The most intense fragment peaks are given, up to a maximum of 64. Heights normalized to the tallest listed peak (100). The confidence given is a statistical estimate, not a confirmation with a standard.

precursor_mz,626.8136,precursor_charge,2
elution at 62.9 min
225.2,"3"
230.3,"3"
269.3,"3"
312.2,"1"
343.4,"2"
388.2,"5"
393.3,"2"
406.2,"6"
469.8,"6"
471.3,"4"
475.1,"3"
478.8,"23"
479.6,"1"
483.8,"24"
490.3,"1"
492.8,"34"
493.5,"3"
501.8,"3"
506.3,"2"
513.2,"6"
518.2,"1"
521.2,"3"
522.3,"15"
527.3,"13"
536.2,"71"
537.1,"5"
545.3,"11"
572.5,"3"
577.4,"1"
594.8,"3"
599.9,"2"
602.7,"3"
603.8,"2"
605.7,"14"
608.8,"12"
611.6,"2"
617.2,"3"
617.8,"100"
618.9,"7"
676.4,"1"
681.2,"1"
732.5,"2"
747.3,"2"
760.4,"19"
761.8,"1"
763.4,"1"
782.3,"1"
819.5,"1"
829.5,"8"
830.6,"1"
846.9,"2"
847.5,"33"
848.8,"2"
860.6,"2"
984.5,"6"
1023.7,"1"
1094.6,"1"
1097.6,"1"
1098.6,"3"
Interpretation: (tmt)-LQTGMSHSY
Estimated confidence: near certain, 99%
Modified residues: a TMT 6/10/11-plex tag on the N-terminus; Molecular formula: C51[13C]4H86N13[15N]O17S; Theoretical neutral mass: 1251.6121 Da; Intensity explained: 68%; Backbone bonds with an ion: 7 of 8; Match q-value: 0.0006; Protein: 60S ribosomal protein L10 (PAPYR_5334, A0ABQ8UHV8); Position in protein: 111-119; Protein's organism: Paratrimastix pyriformis; Neutral mass: 1251.613 Da; Stretches of unproven order: G4-M5
Identified fragments:
617.8 p-H2O^2
536.2 b8^2
492.8 b7^2
847.5 b6
483.8 b7-H2O^2
760.4 b5
527.3 b8-H2O^2
829.5 b6-H2O
984.5 b7
406.2 y3
388.2 y3-H2O
471.3 b2
572.5 b3
475.1 y4-H2O
269.3 y2
343.4 b1
611.6 b4-H2O
830.6 b6-H2O+i

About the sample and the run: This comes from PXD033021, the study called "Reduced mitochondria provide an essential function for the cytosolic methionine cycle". The sample was obtained from Paratrimastix pyriformis. Sample details: material: cells; tmt channels: differential centrifugation subcellular fractions (LOPIT). Proteins were proteolysed with trypsin. Peptides were fragmented with CID and the spectra were recorded on Orbitrap Fusion. Fragment tolerance: 0.5 m/z.